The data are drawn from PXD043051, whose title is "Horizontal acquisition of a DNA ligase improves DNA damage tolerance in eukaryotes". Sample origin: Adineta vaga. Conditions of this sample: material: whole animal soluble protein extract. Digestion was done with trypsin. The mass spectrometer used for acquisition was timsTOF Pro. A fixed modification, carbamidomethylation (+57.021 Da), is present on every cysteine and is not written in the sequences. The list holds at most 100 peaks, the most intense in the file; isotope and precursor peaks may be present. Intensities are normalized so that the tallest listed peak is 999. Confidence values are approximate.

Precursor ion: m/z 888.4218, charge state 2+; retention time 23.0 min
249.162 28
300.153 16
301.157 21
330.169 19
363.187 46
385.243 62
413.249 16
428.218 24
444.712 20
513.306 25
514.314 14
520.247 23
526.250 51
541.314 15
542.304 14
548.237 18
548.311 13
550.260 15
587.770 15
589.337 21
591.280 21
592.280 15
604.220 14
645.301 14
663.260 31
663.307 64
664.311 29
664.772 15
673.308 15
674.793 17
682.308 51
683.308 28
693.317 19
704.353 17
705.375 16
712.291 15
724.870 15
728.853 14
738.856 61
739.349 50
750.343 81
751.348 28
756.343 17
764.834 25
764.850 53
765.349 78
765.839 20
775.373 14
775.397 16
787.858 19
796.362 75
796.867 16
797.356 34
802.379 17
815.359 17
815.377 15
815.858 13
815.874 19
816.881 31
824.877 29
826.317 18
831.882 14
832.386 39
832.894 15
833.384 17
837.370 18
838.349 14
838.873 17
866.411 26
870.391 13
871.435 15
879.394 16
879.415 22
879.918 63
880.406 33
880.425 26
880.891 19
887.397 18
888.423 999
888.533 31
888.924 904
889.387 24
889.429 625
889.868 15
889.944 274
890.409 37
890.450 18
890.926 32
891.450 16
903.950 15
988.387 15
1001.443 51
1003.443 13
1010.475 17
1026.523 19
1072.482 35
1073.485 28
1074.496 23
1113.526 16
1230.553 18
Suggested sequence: LADLQYANHSHYDTK
Estimated probability: 99%
Chemical formula: C78H114N22O26
Calculated monoisotopic mass: 1774.8275 Da
Precursor mass error: +0.9 ppm
Explained intensity: 69%
Cleavages seen: 12 of 14
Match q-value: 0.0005
Measured neutral mass: 1774.829 Da
Assignments: 363.187 -> y3 | 526.250 -> y4 | 663.307 -> y5 | 750.343 -> y6 | 1001.443 -> y8 | 1072.482 -> y9 | 682.308 -> y11++ | 738.856 -> y12++ | 796.362 -> y13++ | 831.882 -> y14++ | 300.153 -> b3 | 704.353 -> b6 | 775.397 -> b7 | 1113.526 -> b10 | 764.850 -> b13++ | 815.377 -> b14++ | 645.301 -> y5-H2O | 870.391 -> y7-NH3 | 673.308 -> y11-H2O++ | 787.858 -> y13-NH3++ | 871.435 -> b8-H2O | 756.343 -> b13-NH3++ | 879.415 -> prec-H2O++ | 879.918 -> prec-NH3++ | 888.423 -> prec++ | 664.311 -> y5 M+1 | 751.348 -> y6 M+1 | 765.349 -> b13++ M+1 | 796.867 -> y13++ M+1 | 815.874 -> b14++ M+1 | 880.425 -> prec-NH3++ M+1 | 888.924 -> prec++ M+1 | 889.429 -> prec++ M+2 | 1073.485 -> y9 M+1 | 1074.496 -> y9 M+2